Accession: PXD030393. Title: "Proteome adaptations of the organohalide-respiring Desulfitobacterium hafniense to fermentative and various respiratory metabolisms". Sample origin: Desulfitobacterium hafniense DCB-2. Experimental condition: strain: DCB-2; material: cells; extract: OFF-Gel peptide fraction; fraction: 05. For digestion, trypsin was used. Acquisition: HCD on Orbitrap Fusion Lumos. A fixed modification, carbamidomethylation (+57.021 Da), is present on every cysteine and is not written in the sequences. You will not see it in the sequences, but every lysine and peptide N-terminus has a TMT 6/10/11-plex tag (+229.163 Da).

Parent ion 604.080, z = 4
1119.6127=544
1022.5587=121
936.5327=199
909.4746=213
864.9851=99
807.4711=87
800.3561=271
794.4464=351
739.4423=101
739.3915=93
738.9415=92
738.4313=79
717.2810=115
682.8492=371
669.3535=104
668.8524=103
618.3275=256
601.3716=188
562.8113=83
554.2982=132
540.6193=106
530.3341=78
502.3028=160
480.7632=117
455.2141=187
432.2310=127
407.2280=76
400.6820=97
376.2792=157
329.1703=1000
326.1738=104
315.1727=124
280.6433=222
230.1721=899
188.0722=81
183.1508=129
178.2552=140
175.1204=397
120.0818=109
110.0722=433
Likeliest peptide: NRPSEFFQEIPTHVLVDR
Posterior probability: 99%
Formula: C106[13C]4H170N29[15N]O31 | Explained intensity: 42% | Cleavages seen: 10 of 17 | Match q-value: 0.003 | Protein match: ATP-dependent DNA helicase (Dhaf_1514, B8FP41) | Taxon: Desulfitobacterium hafniense | Residues the ladder does not order: N1-E5, P11-T12, L15-D17
Fragment annotation:
  230.1721 intact tag
  110.0722 imm H
  175.1204 y1
  682.8492 b9 2+
  618.3275 b8 2+
  936.5327 y8
  601.3716 y5
  502.3028 y4
  554.2982 b7 2+
  480.7632 b6 2+
  120.0818 imm F
  739.3915 b10 2+
  738.4313 y6
  407.2280 b5 2+